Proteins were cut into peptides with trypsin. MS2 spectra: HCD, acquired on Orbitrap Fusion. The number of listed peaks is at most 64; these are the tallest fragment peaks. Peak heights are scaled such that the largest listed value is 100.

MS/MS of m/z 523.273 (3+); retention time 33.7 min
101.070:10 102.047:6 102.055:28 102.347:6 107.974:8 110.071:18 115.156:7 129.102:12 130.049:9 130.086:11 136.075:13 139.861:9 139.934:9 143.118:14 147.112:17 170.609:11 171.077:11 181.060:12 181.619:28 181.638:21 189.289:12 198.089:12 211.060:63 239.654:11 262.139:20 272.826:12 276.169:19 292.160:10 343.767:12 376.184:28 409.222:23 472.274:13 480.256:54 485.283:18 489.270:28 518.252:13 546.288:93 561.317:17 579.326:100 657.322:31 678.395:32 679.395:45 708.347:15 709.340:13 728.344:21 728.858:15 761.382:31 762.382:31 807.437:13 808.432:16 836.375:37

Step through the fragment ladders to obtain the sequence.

Precursor at m/z 523.273 and 3+, hence neutral mass 1566.797 Da.

y series read C-terminus first; origin at water plus a proton (19.018):
y1 147.112: +128.094 = K
y2 262.139: +115.027 = D
y3 376.184: +114.045 = N
y4 489.270: +113.086 = L/I
y5 546.288: +57.018 = G
y7 761.382: +215.094 = a gap that fits N + T, or Q + S (order open)
Step from the last y ion to MH+: 806.42 = a stretch of undetermined residues

The b series goes from the N-terminus, and its starting value is a proton (1.007):
b? 409.222: +408.215 = a stretch of undetermined residues
b? 480.256: +71.034 = A
b? 579.326: +99.070 = V
b? 678.395: +99.069 = V
b? 807.437: +129.042 = E

So far the sequence reads <408.215>AVVE<215.094>GLNDK, with masses in place of the unread parts. Mass does not tell L from I, so L stands for either.

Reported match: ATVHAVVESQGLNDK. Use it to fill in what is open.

408.215: ATVH, 408.212 by calculation
215.094: SQ, 215.091 by calculation
Its calculated mass is 1566.800 Da, and the precursor gives 1566.797.

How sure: 99%
Peak labels:
- 147.112: y1 +K
- 262.139: y2 +D
- 376.184: y3 +N
- 489.270: y4 +L
- 546.288: y5 +G
- 761.382: y7 +SQ
- 409.222: b4
- 480.256: b5 +A
- 579.326: b6 +V
- 678.395: b7 +V
- 807.437: b8 +E
- 129.102: y1-H2O
- 130.086: y1-NH3
- 657.322: y6-NH3
- 561.317: b6-H2O
- 101.070: Imm-Q
- 102.055: Imm-E
- 110.071: Imm-H